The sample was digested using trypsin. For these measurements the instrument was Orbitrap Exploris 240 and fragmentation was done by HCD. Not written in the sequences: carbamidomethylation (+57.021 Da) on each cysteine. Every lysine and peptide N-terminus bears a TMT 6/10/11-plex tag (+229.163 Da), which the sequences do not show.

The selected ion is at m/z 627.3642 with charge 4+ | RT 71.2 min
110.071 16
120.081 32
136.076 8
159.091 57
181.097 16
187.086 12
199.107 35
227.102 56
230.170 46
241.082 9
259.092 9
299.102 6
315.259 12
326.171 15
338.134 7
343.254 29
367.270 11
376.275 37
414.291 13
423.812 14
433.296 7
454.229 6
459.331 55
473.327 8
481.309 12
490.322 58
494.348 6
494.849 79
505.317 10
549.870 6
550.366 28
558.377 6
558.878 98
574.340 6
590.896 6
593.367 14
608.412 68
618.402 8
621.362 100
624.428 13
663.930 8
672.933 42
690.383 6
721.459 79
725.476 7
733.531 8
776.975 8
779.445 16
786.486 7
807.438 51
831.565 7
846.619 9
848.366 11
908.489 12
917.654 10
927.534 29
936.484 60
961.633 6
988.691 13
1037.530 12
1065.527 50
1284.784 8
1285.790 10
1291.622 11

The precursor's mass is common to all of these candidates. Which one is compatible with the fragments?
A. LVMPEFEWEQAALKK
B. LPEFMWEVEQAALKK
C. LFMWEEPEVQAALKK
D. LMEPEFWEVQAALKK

C, namely LFMWEEPEVQAALKK. b and y ions matched to peaks: 11 for A, 12 for B, 21 for C and 14 for D.

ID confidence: 99%
Peak identities: imm(F) at 120.081; imm(W) at 159.091; int EP-CO at 199.107; int EP at 227.102; tag ion at 230.170; int EE-H2O at 241.082; int EE at 259.092; a1 at 315.259; int PEV at 326.171; b1 at 343.254; y2^2 at 367.270; y1 at 376.275; y3^2 at 423.812; int PEVQ at 454.229; y4^2 at 459.331; y9^3 at 481.309; b2 at 490.322; y5^2 at 494.849; y6-NH3^2 at 550.366; y6^2 at 558.878; a3 at 593.367; y7^2 at 608.412; b3 at 621.362; y8-H2O^2 at 663.930; y8^2 at 672.933; y9^2 at 721.459; y2 at 733.531; y10-H2O^2 at 776.975; a4 at 779.445; b4 at 807.438; y3 at 846.619; a5 at 908.489; y4 at 917.654; b5 at 936.484; y5 at 988.691; a6 at 1037.530; b6 at 1065.527; b8 at 1291.622